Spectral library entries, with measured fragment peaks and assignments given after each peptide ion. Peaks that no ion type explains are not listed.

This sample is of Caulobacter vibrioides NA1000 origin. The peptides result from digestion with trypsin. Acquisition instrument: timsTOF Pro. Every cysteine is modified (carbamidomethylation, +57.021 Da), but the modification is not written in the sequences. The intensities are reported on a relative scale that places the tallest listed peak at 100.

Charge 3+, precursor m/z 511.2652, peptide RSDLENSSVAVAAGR
286.147 3 y3-NH3
301.152 3 b5²⁺
303.181 6 y3
342.139 1 b3-NH3
357.189 3 y4-NH3
359.169 7 b3
374.216 33 y4
392.689 2 b7-H2O²⁺
393.176 2 b7-NH3²⁺
401.690 5 b7²⁺
472.251 12 b4
473.282 47 y5
527.286 2 y6-NH3
530.261 2 b10²⁺
544.319 100 y6
573.297 6 a5
601.292 31 b5
643.387 30 y7
712.406 2 y8-H2O
715.336 21 b6
730.418 12 y8
784.361 6 b7-H2O
802.371 12 b7
817.450 8 y9
871.390 34 b8-H2O
889.401 28 b8
960.470 4 a9
970.457 7 b9-H2O
988.467 7 b9
1041.482 2 b10-H2O
1059.503 6 b10
P(correct): 99%

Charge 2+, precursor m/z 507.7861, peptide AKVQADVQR
200.141 4 b2
281.200 5 b3-H2O
299.207 7 b3
402.245 15 y3
411.726 5 b8-H2O²⁺
517.269 5 y4
588.307 50 y5
613.323 5 b6
699.334 7 y6-NH3
716.366 69 y6
815.431 99 y7
943.536 30 y8
1014.562 100 precursor
P(correct): 99%

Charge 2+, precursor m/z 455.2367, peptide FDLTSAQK
235.105 8 a2
257.159 3 y2-H2O
258.142 9 y2-NH3
263.103 4 b2
275.169 17 y2
329.178 4 y3-NH3
330.166 3 internal-DLT
346.207 17 y3
376.190 6 b3
415.232 3 y4-H2O
416.213 4 y4-NH3
433.240 45 y4
459.220 4 b4-H2O
516.276 7 y5-H2O
534.287 84 y5
629.359 16 y6-H2O
630.340 7 y6-NH3
647.372 98 y6
744.390 7 y7-H2O
745.372 5 y7-NH3
762.399 100 y7
P(correct): 99%

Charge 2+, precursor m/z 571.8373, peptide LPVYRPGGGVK
514.295 1 y6
562.839 1 precursor-H2O²⁺
670.397 2 y7
833.465 4 y8
932.530 9 y9
996.547 1 b10
1029.582 38 y10
1142.664 100 precursor
P(correct): 99%

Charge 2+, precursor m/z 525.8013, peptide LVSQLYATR
216.095 2 internal-SQ
347.207 7 y3
411.219 3 b4-NH3
419.723 1 y7²⁺
428.247 3 b4
492.245 2 internal-SQLY
510.265 22 y4
516.796 2 precursor-H2O²⁺
517.290 1 precursor-NH3²⁺
541.331 2 b5
623.347 34 y5
734.382 1 y6-NH3
751.404 16 y6
820.437 2 y7-H2O
821.412 6 y7-NH3
838.438 100 y7
937.514 7 y8
P(correct): 99%